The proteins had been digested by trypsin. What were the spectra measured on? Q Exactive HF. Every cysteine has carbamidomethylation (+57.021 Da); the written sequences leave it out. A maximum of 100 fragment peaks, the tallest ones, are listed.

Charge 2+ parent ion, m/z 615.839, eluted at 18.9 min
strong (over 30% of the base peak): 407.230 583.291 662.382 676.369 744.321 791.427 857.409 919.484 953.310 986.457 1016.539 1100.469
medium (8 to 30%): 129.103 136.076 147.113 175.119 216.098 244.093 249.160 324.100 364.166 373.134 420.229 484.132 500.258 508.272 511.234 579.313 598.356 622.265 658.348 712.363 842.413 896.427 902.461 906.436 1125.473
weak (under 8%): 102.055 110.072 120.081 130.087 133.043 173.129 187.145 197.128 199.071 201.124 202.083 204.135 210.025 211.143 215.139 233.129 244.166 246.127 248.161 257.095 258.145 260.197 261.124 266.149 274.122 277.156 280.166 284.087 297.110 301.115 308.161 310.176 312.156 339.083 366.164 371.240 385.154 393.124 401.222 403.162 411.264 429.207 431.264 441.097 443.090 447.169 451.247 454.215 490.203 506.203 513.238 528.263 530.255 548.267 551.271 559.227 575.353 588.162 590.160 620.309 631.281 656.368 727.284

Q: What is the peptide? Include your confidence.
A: LTPQESSSLLR
Assignment confidence: very strong, 99%

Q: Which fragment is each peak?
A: {"y1": 175.119, "y5": 575.353, "y6": 662.382, "y7": 791.427, "y8": 919.484, "y9": 1016.539, "b2": 215.139, "y8-NH3": 902.461, "y9-NH3^2": 500.258, "b2-H2O": 197.128, "a2": 187.145, "imm. E": 102.055}